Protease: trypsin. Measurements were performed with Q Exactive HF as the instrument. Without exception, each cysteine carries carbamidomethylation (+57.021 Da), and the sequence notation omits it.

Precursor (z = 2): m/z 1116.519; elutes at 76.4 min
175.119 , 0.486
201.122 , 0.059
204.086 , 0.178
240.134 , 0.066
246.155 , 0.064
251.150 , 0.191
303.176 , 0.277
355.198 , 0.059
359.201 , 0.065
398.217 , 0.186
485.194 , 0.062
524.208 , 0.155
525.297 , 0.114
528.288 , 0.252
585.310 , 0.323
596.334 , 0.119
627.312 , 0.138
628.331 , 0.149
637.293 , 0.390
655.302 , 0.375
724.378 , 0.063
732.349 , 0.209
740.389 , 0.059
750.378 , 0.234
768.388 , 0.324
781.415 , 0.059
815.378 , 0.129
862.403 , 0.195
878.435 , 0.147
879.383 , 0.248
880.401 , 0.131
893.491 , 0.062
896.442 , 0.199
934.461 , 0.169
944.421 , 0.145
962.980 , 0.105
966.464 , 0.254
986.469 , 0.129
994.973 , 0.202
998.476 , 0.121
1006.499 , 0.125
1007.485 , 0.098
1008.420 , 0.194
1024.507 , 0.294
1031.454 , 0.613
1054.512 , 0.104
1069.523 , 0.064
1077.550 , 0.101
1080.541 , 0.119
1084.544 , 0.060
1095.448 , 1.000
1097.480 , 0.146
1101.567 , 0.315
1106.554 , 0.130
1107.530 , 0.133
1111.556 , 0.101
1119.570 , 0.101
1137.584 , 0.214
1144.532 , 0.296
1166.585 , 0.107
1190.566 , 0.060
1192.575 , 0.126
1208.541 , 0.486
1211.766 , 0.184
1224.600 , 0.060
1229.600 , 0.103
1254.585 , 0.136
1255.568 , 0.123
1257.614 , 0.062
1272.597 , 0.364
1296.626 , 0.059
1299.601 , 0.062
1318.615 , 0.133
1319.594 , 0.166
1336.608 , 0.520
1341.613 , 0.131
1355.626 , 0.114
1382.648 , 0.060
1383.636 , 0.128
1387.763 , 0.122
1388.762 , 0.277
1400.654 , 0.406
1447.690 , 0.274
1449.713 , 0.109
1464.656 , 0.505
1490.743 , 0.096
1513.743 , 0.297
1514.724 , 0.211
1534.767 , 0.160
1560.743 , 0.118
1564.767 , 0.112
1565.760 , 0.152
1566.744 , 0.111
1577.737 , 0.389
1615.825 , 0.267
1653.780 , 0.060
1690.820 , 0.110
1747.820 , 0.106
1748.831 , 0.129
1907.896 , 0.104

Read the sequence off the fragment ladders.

The precursor has m/z 1116.519 and charge 2+, which gives a neutral mass of 2231.023 Da.

y ladder from the C-terminus, baseline water + proton = 19.018:
y1 175.119: +156.101 = R
y2 246.155: +71.036 = A
y3 303.176: +57.021 = G
y5 528.288: +225.112 = a gap consistent with P + Q
y6 585.310: +57.022 = G
y7 732.349: +147.039 = M(+15.99)
y8 879.383: +147.034 = M(+15.99)
y9 1008.420: +129.037 = E
y10 1095.448: +87.028 = S
y11 1208.541: +113.093 = L/I
y12 1336.608: +128.067 = Q
y13 1464.656: +128.048 = Q
y14 1577.737: +113.081 = L/I
y15 1690.820: +113.083 = L/I
Remainder from the last y ion to MH+: 541.21 = a gap, not read here

The b series goes from the N-terminus, and its starting value is a proton (1.007):
b? 485.194: +484.187 = a gap, not read here
b? 655.302: +170.108 = a gap consistent with A + V, or G + L/I
b? 768.388: +113.086 = L/I
b? 896.442: +128.054 = Q
b? 1024.507: +128.065 = Q
b? 1137.584: +113.077 = L/I
b? 1224.600: +87.016 = S

Across the two ladders, b 485.194 to the complement of y 1690.820: 57.02 = G

So far the sequence reads <484.187>GLLQQLSEM[Oxidation]M[Oxidation]G<225.112>GAR, with masses in place of the unread parts. Each L may be isoleucine.

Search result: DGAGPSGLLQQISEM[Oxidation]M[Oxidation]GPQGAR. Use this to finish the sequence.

Gap 484.187 -> DGAGPS (484.192)
Gap 225.112 -> PQ (225.111)
Its calculated mass is 2231.031 Da, and the precursor gives 2231.023.

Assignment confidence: secure
Interpreted peaks: 175.119 -> y1, 246.155 -> y2, 303.176 -> y3, 528.288 -> y5, 585.310 -> y6, 732.349 -> y7, 879.383 -> y8, 1008.420 -> y9, 1095.448 -> y10, 1208.541 -> y11, 1336.608 -> y12, 1464.656 -> y13, 1577.737 -> y14, 1690.820 -> y15, 1747.820 -> y16, 966.464 -> y18^2, 994.973 -> y19^2, 485.194 -> b6, 655.302 -> b8, 768.388 -> b9, 896.442 -> b10, 1024.507 -> b11, 1137.584 -> b12, 1224.600 -> b13, 815.378 -> y8-CH4SO, 944.421 -> y9-CH4SO, 1031.454 -> y10-CH4SO, 1144.532 -> y11-CH4SO, 1272.597 -> y12-CH4SO, 1400.654 -> y13-CH4SO, 1513.743 -> y14-CH4SO, 934.461 -> y18-CH4SO^2, 962.980 -> y19-CH4SO^2, 986.469 -> y19-NH3^2, 524.208 -> b7-H2O, 637.293 -> b8-H2O, 750.378 -> b9-H2O, 878.435 -> b10-H2O, 1006.499 -> b11-H2O, 1007.485 -> b11-NH3, 1119.570 -> b12-H2O, 740.389 -> a9, 1107.530 -> precursor-H2O^2, 201.122 -> int(IS), 355.198 -> int(PSGL), 596.334 -> int(PSGLLQ), 1748.831 -> y16 M+1